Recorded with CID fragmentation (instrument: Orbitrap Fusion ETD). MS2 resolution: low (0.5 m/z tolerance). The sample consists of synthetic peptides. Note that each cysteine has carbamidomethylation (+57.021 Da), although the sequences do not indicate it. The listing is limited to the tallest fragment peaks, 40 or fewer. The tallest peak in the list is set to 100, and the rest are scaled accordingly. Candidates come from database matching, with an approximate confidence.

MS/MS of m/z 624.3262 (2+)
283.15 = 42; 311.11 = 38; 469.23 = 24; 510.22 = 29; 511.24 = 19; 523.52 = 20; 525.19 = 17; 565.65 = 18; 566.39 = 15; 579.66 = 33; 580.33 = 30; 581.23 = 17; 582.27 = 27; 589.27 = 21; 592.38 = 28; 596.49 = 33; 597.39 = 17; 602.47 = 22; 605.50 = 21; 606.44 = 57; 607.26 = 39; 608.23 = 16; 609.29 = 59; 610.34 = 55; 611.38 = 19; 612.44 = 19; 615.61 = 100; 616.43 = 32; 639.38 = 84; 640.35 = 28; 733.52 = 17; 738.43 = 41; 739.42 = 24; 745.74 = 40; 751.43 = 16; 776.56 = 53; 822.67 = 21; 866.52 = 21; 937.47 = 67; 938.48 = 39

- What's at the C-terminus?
  Alanine (A).

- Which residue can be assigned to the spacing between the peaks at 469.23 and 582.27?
  The spacing of 113.04 matches leucine or isoleucine (L/I), whose residue mass is 113.08.

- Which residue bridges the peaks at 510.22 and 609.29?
  The match is valine (V): gap 99.07, residue mass 99.07.

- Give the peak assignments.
  - 283.15: a2
- 311.11: b2
- 469.23: y4
- 510.22: b4
- 582.27: y5
- 609.29: b5
- 615.61: precursor-18(2+)
- 639.38: y6
- 640.35: y6 M+1
- 738.43: y7
- 739.42: y7 M+1
- 751.43: a7
- 866.52: y8
- 937.47: y9
- 938.48: y9 M+1

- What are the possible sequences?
  YFAQVGLEHLA
Chance of being right: 99%

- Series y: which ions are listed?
  y4, y5, y6, y7, y8 and y9.

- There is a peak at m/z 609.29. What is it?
  The ion observed at m/z 609.29 is b5. It represents the first 5 residues (YFAQV), charge 1+.